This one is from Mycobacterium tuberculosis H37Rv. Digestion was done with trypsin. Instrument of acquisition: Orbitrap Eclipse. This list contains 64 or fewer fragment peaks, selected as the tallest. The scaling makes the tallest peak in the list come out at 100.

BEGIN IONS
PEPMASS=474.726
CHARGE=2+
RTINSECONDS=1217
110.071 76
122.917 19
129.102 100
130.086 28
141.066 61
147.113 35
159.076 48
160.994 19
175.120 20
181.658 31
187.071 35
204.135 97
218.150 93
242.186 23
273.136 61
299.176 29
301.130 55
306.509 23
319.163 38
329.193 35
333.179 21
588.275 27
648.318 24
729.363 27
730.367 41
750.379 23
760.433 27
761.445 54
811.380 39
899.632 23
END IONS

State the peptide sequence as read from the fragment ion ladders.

For precursor m/z 474.726 and charge 2+: neutral mass 947.437 Da.

y series, read from the C-terminus, starting from water plus a proton (19.018):
y1 147.113: +128.095 = K
y2 204.135: +57.022 = G
y3 319.163: +115.028 = D
y ion 648.318: +329.155 = a gap (residues unknown)
y ion 811.380: +163.062 = Y
Gap from the last y ion to MH+: 137.06 = H

These steps get as far as HY(329.155 Da)DGK, leaving the gaps open.

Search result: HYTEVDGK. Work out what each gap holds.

TEV accounts for the 329.155 gap (calc. 329.159).
Its calculated mass is 947.435 Da, and the precursor gives 947.437.

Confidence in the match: 99%
Annotated peaks: [(147.113, "y(1)+"), (204.135, "y(2)+"), (319.163, "y(3)+"), (648.318, "y(6)+"), (811.380, "y(7)+"), (301.130, "b(2)+"), (129.102, "y(1)-H2O+"), (130.086, "y(1)-NH3+"), (273.136, "a(2)+"), (110.071, "H immonium")]